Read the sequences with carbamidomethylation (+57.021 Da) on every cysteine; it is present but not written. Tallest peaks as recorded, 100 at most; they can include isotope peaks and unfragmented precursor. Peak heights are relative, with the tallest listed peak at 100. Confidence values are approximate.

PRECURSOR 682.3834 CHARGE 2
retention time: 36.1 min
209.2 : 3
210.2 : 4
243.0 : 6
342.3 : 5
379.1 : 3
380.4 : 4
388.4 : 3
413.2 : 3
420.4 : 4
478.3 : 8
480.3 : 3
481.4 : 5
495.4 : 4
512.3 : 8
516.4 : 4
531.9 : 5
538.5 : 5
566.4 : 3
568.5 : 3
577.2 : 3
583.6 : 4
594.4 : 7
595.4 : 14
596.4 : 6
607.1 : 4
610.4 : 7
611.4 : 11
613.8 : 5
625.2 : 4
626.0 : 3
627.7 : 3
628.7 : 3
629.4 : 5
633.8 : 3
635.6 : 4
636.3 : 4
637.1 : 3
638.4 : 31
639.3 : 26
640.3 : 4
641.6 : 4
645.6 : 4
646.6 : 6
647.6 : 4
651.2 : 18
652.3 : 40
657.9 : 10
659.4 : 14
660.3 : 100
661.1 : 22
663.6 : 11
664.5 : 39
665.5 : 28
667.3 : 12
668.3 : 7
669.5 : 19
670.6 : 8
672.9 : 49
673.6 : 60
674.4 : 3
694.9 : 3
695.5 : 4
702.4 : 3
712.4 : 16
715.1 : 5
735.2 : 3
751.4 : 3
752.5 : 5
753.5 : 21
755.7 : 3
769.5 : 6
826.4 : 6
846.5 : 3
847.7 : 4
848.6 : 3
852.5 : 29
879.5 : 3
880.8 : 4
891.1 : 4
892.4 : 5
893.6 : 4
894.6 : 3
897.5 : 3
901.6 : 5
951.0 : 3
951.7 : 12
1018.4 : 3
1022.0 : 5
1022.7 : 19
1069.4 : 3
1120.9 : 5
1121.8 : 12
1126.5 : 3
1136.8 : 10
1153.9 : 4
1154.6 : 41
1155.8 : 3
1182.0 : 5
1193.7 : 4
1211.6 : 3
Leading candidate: NQVAVVTGGGTGIGK(+6)
Match probability: 0.99
Mass error: -2.9 ppm
Matched intensity: 39%
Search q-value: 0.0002
From protein: Peroxisomal trans-2-enoyl-CoA reductase (Pecr, Q99MZ7)
Residues: 18-32
Protein's organism: Mus musculus
Residues the ladder does not order: N1-Q2, G12-I13
Fragment ions: 210.2 [y2], 243.0 [b2], 342.3 [b3], 380.4 [y4], 413.2 [b4], 481.4 [y5], 495.4 [b5-NH3], 512.3 [b5], 538.5 [y6], 594.4 [b6-NH3], 595.4 [y7], 596.4 [y7 13C], 611.4 [b6], 652.3 [y8], 673.6 [precursor-H2O(2+)], 695.5 [b7-NH3], 712.4 [b7], 751.4 [b8-H2O], 752.5 [b8-NH3], 753.5 [y9], 769.5 [b8], 826.4 [b9], 852.5 [y10], 951.7 [y11], 1022.7 [y12], 1121.8 [y13], 1136.8 [b13-H2O], 1154.6 [b13], 1155.8 [b13 13C], 1193.7 [b14-H2O], 1211.6 [b14]

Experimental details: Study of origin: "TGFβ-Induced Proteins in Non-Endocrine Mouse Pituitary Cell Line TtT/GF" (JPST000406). The sample material stems from Mus musculus. The sample: strain: TtT/GF; material: cultured cells; silac mix: vehicle (light) and TGFβ (heavy); fraction: fraction 19. The protease used was trypsin. Instrument: LTQ Orbitrap. Expect fragment mass errors of up to 0.5 m/z.